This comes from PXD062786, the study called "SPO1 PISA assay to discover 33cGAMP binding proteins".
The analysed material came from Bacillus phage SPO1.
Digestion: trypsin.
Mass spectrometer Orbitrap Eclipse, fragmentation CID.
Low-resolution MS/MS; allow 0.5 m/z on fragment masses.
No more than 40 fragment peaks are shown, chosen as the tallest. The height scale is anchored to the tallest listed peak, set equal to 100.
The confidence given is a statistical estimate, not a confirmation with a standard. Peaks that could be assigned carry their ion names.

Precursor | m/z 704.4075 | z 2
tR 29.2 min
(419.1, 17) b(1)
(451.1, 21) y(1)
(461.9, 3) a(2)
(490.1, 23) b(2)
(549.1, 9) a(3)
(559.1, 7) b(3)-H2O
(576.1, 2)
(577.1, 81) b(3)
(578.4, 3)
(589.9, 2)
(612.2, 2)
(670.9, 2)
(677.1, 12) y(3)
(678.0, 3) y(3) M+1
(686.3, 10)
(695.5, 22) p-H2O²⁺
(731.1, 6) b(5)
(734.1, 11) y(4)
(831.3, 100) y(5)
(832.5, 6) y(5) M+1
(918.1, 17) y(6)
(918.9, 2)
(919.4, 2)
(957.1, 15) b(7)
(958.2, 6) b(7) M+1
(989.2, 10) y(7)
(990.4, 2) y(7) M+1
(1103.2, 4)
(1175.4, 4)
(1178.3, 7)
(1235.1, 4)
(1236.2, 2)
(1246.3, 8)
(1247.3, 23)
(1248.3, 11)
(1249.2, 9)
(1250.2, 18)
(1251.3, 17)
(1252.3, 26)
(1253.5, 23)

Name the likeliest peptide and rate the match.
(tmtpro)-NASPGPEK(tmtpro) (very high, 99%)

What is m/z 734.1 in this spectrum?
mz=734.1; ion=y(4); description=the last 4 residues (GPEK), charge 1+